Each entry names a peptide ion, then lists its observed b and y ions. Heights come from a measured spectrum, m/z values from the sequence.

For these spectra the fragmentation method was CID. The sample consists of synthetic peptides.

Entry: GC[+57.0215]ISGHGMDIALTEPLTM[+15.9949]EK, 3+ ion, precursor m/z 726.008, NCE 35
276.155 3 = y2
367.691 4 = y6++
423.191 9 = y3
432.213 4 = y7++
482.736 6 = y8++
514.718 6 = b10++
524.238 12 = y4
539.278 10 = y9++
550.237 29 = b11++
606.779 28 = b12++
612.256 6 = b6
631.339 1 = y11++
637.323 7 = y5
657.302 55 = b13++
669.277 4 = b7
688.853 4 = y12++
734.375 100 = y6
782.883 3 = y14++
800.318 3 = b8
826.892 4 = b16++
863.418 32 = y7
877.416 9 = b17++
915.345 6 = b9
923.440 3 = y17++
950.934 6 = b18++
964.466 36 = y8
979.982 3 = y18++
1015.455 9 = b19++
1028.429 6 = b10
1059.997 6 = y19++
1077.550 10 = y9
1099.466 10 = b11
1148.587 3 = y10
1212.550 7 = b12
1313.598 3 = b13

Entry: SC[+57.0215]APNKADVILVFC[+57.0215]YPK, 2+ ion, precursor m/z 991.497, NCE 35
319.107 4 = b3
407.229 16 = y3
416.160 4 = b4
422.685 1 = b8++
472.219 2 = b9++
520.286 4 = y8++
528.761 12 = b10++
530.203 6 = b5
567.260 24 = y4
569.820 5 = y9++
585.303 11 = b11++
627.334 2 = y10++
634.837 12 = b12++
658.298 8 = b6
662.852 1 = y11++
708.371 4 = b13++
714.328 89 = y5
726.900 8 = y12++
729.335 19 = b7
783.921 6 = y13++
788.387 6 = b14++
813.396 41 = y6
832.447 100 = y14++
844.362 39 = b8
867.966 61 = y15++
869.918 10 = b15++
918.445 13 = b16++
926.480 72 = y7
943.430 31 = b9
947.981 39 = y16++
1039.564 54 = y8
1056.514 31 = b10
1138.633 47 = y9
1169.598 25 = b11
1253.660 69 = y10
1268.667 57 = b12
1324.697 88 = y11
1415.735 18 = b13
1452.792 13 = y12
1566.835 8 = y13
1575.766 13 = b14
1663.888 29 = y14
1734.925 5 = y15
1738.829 34 = b15

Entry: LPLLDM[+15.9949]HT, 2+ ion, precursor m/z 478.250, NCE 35
211.144 10 = b2
324.228 12 = b3
373.181 7 = y6++
404.160 19 = y3
418.720 21 = b7++
421.707 100 = y7++
437.312 10 = b4
519.187 14 = y4
552.339 14 = b5
632.271 14 = y5
745.355 21 = y6
842.408 7 = y7

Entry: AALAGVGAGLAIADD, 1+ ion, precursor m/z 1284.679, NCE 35
483.293 6 = b6
540.314 2 = b7
611.351 10 = b8
668.373 12 = b9
674.336 6 = y7
745.373 5 = y8
781.457 44 = b10
802.394 34 = y9
852.494 81 = b11
901.463 5 = y10
958.484 22 = y11
965.578 100 = b12
1029.521 13 = y12
1036.615 48 = b13
1142.605 12 = y13
1151.642 39 = b14

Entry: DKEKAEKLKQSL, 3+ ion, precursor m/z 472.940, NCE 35
219.134 11 = y2
244.129 5 = b2
294.689 3 = y5++
347.193 5 = y3
351.177 5 = b6++
358.737 16 = y6++
373.172 13 = b3
415.224 26 = b7++
423.258 47 = y7++
458.777 32 = y8++
501.267 8 = b4
522.824 24 = y9++
535.814 29 = b9++
572.304 11 = b5
587.346 100 = y10++
588.372 45 = y5
599.843 29 = b10++
643.359 42 = b11++
651.393 5 = y11++
701.346 8 = b6
716.466 5 = y6
916.546 3 = y8